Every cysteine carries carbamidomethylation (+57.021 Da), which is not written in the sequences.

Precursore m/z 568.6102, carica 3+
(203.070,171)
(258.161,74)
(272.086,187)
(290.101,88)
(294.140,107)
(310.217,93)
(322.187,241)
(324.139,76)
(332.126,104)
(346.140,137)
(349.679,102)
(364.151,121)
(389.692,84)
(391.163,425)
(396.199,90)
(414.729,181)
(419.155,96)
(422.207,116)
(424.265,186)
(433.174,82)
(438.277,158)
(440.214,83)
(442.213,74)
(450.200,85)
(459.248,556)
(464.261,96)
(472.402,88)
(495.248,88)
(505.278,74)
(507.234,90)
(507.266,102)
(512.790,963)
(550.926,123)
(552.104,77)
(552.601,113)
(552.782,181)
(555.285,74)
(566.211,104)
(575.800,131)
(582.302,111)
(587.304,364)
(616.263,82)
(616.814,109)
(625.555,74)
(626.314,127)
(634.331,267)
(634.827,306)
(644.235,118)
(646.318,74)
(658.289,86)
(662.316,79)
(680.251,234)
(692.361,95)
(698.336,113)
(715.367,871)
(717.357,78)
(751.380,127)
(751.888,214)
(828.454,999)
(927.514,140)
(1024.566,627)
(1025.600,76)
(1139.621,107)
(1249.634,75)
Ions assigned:
y2 +FR 322.187
y3 +H 459.248
y4 +Q 587.304
y5 +Q 715.367
y6 +L 828.454
y6 2+ 414.729
y7 +V 927.514
y7 2+ 464.261
y8 +P 1024.566
y8 2+ 512.790
y10 2+ +EN 634.331
y12 2+ +SF 751.380
b2 +SD 203.070
b3 +S 290.101
b5 +FE 566.211
b6 +N 680.251
y3-NH3 442.213
y5-NH3 698.336
y10-H2O 1249.634
b3-H2O 272.086
b4-H2O 419.155
SFE-H2O internal 346.140
SFE internal 364.151
FEN internal 391.163
ENPV internal 440.214
LQQH internal 507.266
y10 2+ 13C 634.827
y12 2+ 13C 751.888
Best match: SDSFENPVLQQHFR [0.99]
Chemical formula: C75H110N22O24
Calculated mass: 1702.8063 Da
Error: +1.4 ppm
Intensity explained: 69%
Bonds covered: 11 of 13
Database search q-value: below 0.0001
Organism: Homo sapiens
Observed mass: 1702.809 Da
Residues whose order the peaks leave open: S1-D2, F13-R14

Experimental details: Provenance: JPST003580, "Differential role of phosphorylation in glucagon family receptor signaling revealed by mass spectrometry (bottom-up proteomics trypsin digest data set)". The sample derives from Homo sapiens. Sample conditions: strain: FreeStyle 293-F; material: cells; treatment: vehicle (DMSO); time: 10 min. Digestion was done with trypsin.